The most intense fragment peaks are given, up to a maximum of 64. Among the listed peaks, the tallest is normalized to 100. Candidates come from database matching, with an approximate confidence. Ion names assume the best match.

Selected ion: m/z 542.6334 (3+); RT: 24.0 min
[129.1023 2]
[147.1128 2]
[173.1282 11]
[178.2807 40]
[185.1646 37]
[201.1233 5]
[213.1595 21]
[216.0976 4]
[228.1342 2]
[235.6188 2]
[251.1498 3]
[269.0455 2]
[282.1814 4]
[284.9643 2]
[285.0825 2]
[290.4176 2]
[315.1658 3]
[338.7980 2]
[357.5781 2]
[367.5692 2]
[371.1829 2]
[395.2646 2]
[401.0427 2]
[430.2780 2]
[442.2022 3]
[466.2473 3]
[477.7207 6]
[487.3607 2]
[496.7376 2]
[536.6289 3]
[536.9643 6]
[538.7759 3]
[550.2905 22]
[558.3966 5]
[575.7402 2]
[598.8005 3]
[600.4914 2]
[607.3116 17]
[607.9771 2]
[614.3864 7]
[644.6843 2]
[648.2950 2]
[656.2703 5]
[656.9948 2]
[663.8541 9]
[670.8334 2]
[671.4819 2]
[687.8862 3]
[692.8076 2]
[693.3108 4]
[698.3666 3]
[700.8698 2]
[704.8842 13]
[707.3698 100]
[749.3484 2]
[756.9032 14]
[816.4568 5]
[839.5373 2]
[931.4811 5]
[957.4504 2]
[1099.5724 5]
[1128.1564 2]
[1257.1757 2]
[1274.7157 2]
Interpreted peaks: y4 (430.2780), y7 (816.4568), y8 (931.4811), y8(2+) (466.2473), y10 (1099.5724), y10(2+) (550.2905), y11(2+) (607.3116), y12(2+) (663.8541), y13(2+) (707.3698), y14(2+) (756.9032), b2 (213.1595), y13-18(2+) (698.3666), b3-18 (282.1814), b4-18 (395.2646), a2 (185.1646), prec-18(3+) (536.6289), SI-28 internal (173.1282), SI internal (201.1233), IN internal (228.1342), SIN internal (315.1658)
Best candidate: IVSINPADKEEVVGR [99%]
PTMs: none | Calculated monoisotopic mass: 1624.8784 Da | Error: -0.0 ppm | Explained intensity: 62% | Protein: 1-pyrroline-5-carboxylate dehydrogenase 2 (putC, P94391) | Order not shown by the fragments: P6-A7, K9-E11, V12-R15
Probably co-isolated: IHEEM[Oxidation]INALAIVKK [z=3] - y1 (147.1128), b2 (251.1498), y4 (487.3607), y5 (558.3966), b5 (656.2703), y6 (671.4819)

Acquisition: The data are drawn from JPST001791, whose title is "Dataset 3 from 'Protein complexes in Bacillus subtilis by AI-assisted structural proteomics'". The biological material was derived from Bacillus subtilis subsp. subtilis str. 168. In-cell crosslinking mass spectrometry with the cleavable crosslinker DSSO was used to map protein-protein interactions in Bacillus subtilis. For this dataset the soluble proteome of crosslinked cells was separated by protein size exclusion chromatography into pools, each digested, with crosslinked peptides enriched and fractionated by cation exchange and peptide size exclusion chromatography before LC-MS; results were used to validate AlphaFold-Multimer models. The sample: strain: 168; material: cells, soluble proteome; treatment: in-cell crosslinking with DSSO; extract: crosslinked peptides enriched by cation exchange and size exclusion chromatography. Cleavage enzyme: trypsin. The measurements were made on Orbitrap Fusion Lumos.